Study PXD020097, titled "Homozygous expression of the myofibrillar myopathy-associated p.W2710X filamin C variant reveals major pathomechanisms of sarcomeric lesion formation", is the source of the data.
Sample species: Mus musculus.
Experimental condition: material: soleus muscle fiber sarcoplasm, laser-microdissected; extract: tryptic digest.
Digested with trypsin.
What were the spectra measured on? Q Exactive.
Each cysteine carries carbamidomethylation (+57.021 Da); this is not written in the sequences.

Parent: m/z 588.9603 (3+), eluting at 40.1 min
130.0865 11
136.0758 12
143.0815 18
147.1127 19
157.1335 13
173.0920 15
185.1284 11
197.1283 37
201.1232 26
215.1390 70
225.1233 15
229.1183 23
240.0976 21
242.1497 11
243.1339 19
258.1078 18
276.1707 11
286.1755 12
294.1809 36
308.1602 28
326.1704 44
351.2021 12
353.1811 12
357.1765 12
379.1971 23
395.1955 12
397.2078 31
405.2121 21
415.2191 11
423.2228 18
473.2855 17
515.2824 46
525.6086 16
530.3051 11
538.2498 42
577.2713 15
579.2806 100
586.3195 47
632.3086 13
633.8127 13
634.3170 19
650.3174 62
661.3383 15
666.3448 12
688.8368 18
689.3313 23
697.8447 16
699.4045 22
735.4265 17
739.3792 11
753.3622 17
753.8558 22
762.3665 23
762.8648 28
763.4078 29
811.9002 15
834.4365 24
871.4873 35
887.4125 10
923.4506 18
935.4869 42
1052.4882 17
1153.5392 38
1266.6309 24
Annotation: 147.1127: y1, 294.1809: y2, 423.2228: y3, 538.2498: y4, 666.3448: y5, 923.4506: y7, 1052.4882: y8, 1153.5392: y9, 577.2713: y9++, 1266.6309: y10, 633.8127: y10++, 697.8447: y11++, 762.3665: y12++, 811.9002: y13++, 143.0815: b2, 242.1497: b3, 130.0865: y1-NH3, 276.1707: y2-H2O, 405.2121: y3-H2O, 688.8368: y11-H2O++, 689.3313: y11-NH3++, 753.3622: y12-H2O++, 753.8558: y12-NH3++, 353.1811: b4-H2O, 357.1765: VEQ internal, 634.3170: y10++ M+1, 762.8648: y12++ M+1
Top candidate: AAVEQLTEEQKN(deam)EFK (0.99)
Mods: deamidation on N12
Calculated monoisotopic mass: 1763.8578 Da
Precursor error: +0.7 ppm
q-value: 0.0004
Protein: Troponin C, slow skeletal and cardiac muscles (Tnnc1, P19123)
Location: 7-21
Protein's organism: Mus musculus
Stretches of unproven order: E9-Q10